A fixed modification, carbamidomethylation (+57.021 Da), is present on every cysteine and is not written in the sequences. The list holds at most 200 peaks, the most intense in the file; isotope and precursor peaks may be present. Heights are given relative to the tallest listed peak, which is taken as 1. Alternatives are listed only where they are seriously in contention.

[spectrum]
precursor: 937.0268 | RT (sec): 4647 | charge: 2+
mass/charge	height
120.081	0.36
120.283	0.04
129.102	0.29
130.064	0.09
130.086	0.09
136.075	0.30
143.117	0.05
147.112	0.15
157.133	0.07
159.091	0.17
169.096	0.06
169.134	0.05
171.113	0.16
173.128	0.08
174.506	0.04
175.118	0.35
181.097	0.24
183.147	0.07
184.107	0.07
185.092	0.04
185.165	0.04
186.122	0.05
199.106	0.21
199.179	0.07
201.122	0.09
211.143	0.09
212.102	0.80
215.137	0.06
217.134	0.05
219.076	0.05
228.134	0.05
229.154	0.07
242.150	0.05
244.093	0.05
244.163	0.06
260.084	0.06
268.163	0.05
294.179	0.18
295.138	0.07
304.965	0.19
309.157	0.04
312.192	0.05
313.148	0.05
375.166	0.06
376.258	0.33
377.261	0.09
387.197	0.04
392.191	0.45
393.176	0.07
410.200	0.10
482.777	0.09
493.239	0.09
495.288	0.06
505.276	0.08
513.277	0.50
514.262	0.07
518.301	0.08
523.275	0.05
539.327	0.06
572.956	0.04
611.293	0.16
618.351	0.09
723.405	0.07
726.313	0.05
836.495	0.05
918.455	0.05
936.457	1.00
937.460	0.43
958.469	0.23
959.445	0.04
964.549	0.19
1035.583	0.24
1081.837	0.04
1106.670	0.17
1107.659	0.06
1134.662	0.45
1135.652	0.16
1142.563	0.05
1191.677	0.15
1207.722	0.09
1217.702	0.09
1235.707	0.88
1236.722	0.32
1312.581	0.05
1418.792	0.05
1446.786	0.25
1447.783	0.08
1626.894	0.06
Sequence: RIQDPLLQAVTPNPTLP
Estimated confidence: confident, 99%
Also possible: n/a
PTMs: none
Molecular formula: C84H141N23O25
Precursor mass error: -4.2 ppm
Bonds covered: 9 of 16
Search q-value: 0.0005
Protein match: tRNA (guanine-N(7)-)-methyltransferase (Mettl1, Q9Z120)
Observed mass: 1872.039 Da
Ion assignments: 229.15 (y2); 513.28 (b4); 723.41 (b6); 836.50 (b7); 964.55 (b8); 482.78 (b8^2+); 1035.58 (b9); 518.30 (b9^2+); 1134.66 (b10); 1235.71 (b11); 618.35 (b11^2+); 1446.79 (b13); 211.14 (y2-H2O); 312.19 (y3-H2O); 523.28 (y5-H2O); 1217.70 (b11-H2O); 1626.89 (b15-H2O); 295.14 (internal-TPN-H2O); 313.15 (internal-TPN); 410.20 (internal-TPNP); 1447.78 (b13 13C)

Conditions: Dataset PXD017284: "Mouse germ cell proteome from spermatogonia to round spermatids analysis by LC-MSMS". The sample was prepared from Mus musculus. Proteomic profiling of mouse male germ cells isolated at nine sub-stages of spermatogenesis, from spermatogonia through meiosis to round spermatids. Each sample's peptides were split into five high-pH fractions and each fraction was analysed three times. Conditions of this sample: material: male germ cells; fraction: fraction 4. Protein cleavage by trypsin. The instrument in this experiment was Q Exactive HF; ions were fragmented by HCD.